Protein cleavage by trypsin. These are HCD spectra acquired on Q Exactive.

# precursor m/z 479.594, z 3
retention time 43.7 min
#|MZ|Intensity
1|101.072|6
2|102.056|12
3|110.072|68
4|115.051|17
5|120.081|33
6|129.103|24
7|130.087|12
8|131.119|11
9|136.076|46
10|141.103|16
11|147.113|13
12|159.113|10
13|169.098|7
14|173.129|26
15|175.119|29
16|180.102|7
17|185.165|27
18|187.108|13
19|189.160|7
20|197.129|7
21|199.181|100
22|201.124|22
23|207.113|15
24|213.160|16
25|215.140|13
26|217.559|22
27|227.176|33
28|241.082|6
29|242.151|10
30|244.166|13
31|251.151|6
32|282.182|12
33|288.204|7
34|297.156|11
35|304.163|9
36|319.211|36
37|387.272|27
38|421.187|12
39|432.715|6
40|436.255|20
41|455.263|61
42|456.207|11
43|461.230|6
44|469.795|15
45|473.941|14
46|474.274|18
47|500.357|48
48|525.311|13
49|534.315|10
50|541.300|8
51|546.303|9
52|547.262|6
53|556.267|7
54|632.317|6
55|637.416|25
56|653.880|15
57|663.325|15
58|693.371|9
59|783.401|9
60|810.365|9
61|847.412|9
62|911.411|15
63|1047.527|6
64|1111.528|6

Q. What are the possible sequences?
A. ILVSLTM(+15.99)K(+114.04)NC(+57.02)K
Chance of being right: 0.99

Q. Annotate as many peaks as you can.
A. y1 = 147.113; y3 = 421.187; y4 = 663.325; y5 = 810.365; y6 = 911.411; y6^2 = 456.207; y8 = 1111.528; y8^2 = 556.267; b2 = 227.176; y1-H2O = 129.103; y1-NH3 = 130.087; y6-CH4SO = 847.412; y8-CH4SO = 1047.527; y8-H2O^2 = 547.262; a2 = 199.181

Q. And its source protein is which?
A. Serine-protein kinase ATM (ATM, Q13315), residues 611 to 621.

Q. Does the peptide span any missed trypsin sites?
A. Count: 0.

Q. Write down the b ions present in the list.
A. b2.